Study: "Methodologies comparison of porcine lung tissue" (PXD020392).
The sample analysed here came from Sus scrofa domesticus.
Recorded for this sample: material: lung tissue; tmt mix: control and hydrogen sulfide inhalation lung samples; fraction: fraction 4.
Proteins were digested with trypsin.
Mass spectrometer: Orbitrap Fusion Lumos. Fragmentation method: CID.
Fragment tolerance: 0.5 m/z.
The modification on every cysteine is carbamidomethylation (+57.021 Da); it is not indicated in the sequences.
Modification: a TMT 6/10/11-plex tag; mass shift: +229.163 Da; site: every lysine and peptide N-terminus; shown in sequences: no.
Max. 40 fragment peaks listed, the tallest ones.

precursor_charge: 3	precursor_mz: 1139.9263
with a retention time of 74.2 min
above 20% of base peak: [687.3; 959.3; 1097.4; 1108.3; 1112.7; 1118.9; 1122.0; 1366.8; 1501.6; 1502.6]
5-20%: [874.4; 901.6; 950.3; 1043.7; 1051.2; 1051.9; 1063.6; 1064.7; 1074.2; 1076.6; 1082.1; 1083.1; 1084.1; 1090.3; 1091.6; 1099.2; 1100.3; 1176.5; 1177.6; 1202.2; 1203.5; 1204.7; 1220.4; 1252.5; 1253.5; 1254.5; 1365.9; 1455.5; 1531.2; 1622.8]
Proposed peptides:
1. QCVGTVTLDQIKDPLDITCN(deam)EVQGVR, probability 85%
PTMs: deamidation on N20 | Error: -3.4 ppm | Precursor neutral mass: 3416.757 Da
Interpreted peaks:
* 687.3 = y6
* 874.4 = b6
* 901.6 = b12++
* 950.3 = b13-H2O++ or b13-NH3++
* 959.3 = b13++
* 1063.6 = y9
* 1099.2 = y17-H2O++
* 1108.3 = y17++
* 1112.7 = b16-H2O++
* 1122.0 = b16++
* 1176.5 = y10
* 1203.5 = b9
* 1365.9 = b20++
* 1501.6 = y13
* 1502.6 = y13 M+1
* 1531.2 = y25++
* 1622.8 = b25++